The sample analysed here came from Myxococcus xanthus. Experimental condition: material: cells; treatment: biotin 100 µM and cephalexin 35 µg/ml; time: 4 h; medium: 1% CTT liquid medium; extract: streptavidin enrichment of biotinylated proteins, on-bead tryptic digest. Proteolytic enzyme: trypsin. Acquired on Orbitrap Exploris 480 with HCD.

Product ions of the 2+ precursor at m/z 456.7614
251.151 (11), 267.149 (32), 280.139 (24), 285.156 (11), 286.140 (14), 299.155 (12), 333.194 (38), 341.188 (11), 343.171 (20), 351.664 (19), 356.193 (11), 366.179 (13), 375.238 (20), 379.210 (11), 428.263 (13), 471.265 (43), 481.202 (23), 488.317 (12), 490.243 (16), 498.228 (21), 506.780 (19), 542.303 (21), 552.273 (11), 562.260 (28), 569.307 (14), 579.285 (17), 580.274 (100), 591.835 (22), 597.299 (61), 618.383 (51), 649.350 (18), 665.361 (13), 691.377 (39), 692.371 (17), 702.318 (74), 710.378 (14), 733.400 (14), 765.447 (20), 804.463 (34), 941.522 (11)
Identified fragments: y6 = 618.383, y7 = 765.447, a2 = 267.149
Best hit: FFTSLGLK
Confidence: 0.90
Other contenders: n/a
Formula: C45H69N9O11
Precursor mass error: -3.7 ppm
Bond coverage: 2 of 7
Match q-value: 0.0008
Residues whose order the peaks leave open: T3-K8
Looks chimeric with: ADVAAHITGTVWK [z=3] - b3 = 286.140, y2 = 333.194, y6 = 691.377, y7 = 804.463, y8 = 941.522